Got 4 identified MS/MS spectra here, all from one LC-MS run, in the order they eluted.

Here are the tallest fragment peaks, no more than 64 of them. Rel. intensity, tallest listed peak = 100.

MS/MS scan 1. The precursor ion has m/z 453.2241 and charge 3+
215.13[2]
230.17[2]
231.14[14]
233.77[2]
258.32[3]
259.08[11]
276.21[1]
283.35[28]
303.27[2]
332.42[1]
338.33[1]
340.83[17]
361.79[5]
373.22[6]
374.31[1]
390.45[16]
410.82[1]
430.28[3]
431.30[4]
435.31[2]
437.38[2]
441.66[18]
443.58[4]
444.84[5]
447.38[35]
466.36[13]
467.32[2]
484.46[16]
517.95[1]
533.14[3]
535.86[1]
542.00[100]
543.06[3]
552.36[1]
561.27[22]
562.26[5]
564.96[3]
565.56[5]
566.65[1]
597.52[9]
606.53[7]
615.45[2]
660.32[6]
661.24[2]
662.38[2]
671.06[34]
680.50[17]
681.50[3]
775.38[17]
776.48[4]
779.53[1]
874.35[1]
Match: QFN(+0.98)GMVDVYRK
Conf.: confident, 99%
What each peak is: 542.00 is y9 2+; 283.35 is y4 2+; 561.27 is b5-H2O; 775.38 is b7-H2O; 340.83 is y5 2+; 680.50 is y5; 484.46 is y8 2+; 390.45 is y6 2+; 466.36 is y3; 259.08 is b2-NH3; 597.52 is b10-H2O 2+; 373.22 is b3-H2O; 660.32 is b6-H2O; 565.56 is y4; 361.79 is y9 3+; 431.30 is b4-NH3; 776.48 is b7-H2O M+1; 258.32 is b2-H2O; 430.28 is b4-H2O; 681.50 is y5 M+1; 661.24 is b6-H2O M+1; 467.32 is y3 M+1; 374.31 is b3-H2O M+1; 566.65 is y4 M+1

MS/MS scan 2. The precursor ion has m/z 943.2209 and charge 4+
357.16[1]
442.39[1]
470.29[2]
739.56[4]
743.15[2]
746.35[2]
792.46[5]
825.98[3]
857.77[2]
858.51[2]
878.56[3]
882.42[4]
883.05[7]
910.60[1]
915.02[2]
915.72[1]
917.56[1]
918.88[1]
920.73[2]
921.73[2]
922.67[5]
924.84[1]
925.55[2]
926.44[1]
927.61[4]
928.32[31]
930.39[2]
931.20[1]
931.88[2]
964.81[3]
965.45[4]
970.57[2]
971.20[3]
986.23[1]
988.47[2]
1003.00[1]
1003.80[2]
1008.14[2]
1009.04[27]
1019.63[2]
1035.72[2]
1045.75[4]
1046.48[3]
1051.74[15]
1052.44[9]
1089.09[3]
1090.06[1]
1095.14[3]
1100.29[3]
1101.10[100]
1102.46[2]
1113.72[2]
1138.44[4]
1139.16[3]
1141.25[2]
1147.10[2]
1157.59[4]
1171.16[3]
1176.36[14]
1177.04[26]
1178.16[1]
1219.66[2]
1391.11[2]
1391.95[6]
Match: IEGGIFENQPISEEGVVKSYDTLEDVKPEQGYAK as its M+1 isotope
Conf.: confident, 98%
What each peak is: 1051.74 is y28 3+; 1176.36 is y32 3+; 792.46 is y7; 739.56 is y13 2+; 1089.09 is b20 2+; 878.56 is y15 2+; 1035.72 is y18 2+

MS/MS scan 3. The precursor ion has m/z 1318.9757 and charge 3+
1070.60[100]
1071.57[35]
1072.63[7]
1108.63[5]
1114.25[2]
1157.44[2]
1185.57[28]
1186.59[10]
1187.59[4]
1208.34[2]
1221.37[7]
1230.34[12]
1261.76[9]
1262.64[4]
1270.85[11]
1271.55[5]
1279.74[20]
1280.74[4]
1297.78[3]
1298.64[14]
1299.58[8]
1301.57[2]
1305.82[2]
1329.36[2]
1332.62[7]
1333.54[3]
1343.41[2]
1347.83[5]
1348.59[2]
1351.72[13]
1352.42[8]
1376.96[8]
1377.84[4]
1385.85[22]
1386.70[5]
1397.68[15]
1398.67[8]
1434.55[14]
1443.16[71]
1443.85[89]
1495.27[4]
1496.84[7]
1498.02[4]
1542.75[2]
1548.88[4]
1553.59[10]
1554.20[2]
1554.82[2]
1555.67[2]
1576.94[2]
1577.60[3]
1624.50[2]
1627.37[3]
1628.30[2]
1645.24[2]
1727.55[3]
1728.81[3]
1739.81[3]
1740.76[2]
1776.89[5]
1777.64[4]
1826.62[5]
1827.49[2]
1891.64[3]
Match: NTTSVQATGSKGEAPLWNEEDGWVVLDPPSDTAVVER
Conf.: fairly confident, 90%
What each peak is: 1070.60 is y10; 1443.16 is b27 2+; 1071.57 is y10 M+1; 1185.57 is y11; 1385.85 is b26 2+; 1279.74 is b24 2+; 1397.68 is y13; 1298.64 is y12; 1230.34 is b23 2+; 1270.85 is b24-H2O 2+; 1186.59 is y11 M+1; 1261.76 is b13; 1376.96 is b26-H2O 2+; 1398.67 is y13 M+1; 1299.58 is y12 M+1; 1496.84 is y14; 1332.62 is b14; 1108.63 is b21 2+; 1347.83 is y24 2+; 1262.64 is b13 M+1; 1498.02 is y14 M+1; 1728.81 is b17; 1333.54 is b14 M+1; 1739.81 is y16; 1627.37 is y30 2+; 1740.76 is y16 M+1; 1542.75 is b16; 1576.94 is y29 2+

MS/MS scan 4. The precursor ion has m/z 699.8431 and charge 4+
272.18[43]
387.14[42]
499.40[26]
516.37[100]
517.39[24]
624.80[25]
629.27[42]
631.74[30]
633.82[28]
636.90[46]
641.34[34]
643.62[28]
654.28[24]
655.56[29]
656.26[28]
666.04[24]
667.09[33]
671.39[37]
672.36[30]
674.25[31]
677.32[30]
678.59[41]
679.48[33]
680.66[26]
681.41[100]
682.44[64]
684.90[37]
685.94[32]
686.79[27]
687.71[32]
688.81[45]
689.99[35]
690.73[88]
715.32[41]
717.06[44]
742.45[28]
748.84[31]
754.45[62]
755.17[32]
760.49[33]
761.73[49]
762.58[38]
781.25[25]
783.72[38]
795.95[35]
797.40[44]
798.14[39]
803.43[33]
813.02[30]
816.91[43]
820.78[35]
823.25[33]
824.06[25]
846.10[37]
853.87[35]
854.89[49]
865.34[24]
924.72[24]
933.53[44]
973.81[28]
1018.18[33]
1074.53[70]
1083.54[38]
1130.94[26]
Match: FVEPLETLDEVYEEIMDLLEDPR as its M+2 isotope
Conf.: fairly confident, 90%
What each peak is: 516.37 is y4; 761.73 is y12 2+; 636.90 is b11 2+; 933.53 is y15 2+; 272.18 is y2; 629.27 is y5; 387.14 is y3; 715.32 is b6; 1083.54 is b18 2+; 742.45 is y6; 1130.94 is b19-H2O 2+; 517.39 is y4 M+1

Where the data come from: This one is from Magallana gigas. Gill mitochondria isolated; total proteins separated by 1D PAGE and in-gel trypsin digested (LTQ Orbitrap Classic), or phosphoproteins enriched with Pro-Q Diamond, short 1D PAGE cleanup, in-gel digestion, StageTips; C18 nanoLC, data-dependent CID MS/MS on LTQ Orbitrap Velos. Conditions of this sample: material: gill mitochondria. Proteolytic enzyme: trypsin. Tandem mass spectra were obtained by CID. Fragment masses are of low resolution, good to about 0.5 m/z.